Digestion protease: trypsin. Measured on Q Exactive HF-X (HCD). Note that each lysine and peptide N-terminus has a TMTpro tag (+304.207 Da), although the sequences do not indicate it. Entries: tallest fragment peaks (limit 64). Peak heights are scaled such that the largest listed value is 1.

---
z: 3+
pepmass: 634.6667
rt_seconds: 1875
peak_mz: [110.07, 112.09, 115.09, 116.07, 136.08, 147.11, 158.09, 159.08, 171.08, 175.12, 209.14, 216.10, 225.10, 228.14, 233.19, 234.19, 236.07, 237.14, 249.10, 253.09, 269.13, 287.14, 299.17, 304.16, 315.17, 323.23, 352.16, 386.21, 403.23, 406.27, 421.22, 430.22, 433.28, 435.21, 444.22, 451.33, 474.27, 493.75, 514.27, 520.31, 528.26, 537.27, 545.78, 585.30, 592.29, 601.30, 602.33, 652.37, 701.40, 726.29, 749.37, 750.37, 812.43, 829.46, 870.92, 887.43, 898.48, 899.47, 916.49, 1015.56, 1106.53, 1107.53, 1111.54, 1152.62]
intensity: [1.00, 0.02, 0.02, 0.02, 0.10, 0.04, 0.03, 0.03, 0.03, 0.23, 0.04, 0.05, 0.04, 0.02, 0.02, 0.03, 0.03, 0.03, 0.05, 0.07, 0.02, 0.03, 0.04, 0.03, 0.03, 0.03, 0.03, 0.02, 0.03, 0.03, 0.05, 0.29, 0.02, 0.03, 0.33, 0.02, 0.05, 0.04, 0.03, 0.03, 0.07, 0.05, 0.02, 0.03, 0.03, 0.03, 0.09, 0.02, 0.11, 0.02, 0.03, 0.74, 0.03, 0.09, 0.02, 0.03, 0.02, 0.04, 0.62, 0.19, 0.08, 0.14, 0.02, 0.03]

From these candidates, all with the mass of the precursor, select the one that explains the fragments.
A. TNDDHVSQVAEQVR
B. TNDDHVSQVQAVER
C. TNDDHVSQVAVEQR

It's B: TNDDHVSQVQAVER.

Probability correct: 0.99
Assignments: immonium H 110.07, b(4) 750.37, y(8) 916.49, b(5)^2 444.22, y(1) 175.12, y(9) 1015.56, y(6) 701.40, y(7) 829.46, y(5) 602.33, b(7)-H2O^2 528.26, internal DH 253.09, internal SQ 216.10, y(4) 474.27, b(7)^2 537.27, b(6)^2 493.75, internal DH-CO 225.10, internal HV-CO 209.14, internal VQA 299.17, y(8)-NH3 899.47, y(10) 1152.62, b(5)-H2O^2 435.21, b(8)-H2O^2 592.29, b(5) 887.43, y(1)-NH3 158.09, y(7)-NH3 812.43, b(8)^2 601.30, y(5)-NH3 585.30, internal DHV 352.16, internal VSQ 315.17, b(2) 520.31, internal HV 237.14, y(2)-NH3 287.14, y(2) 304.16, y(3) 403.23, immonium R-NH3 112.09, internal QV 228.14, y(3)-NH3 386.21, y(8)-H2O 898.48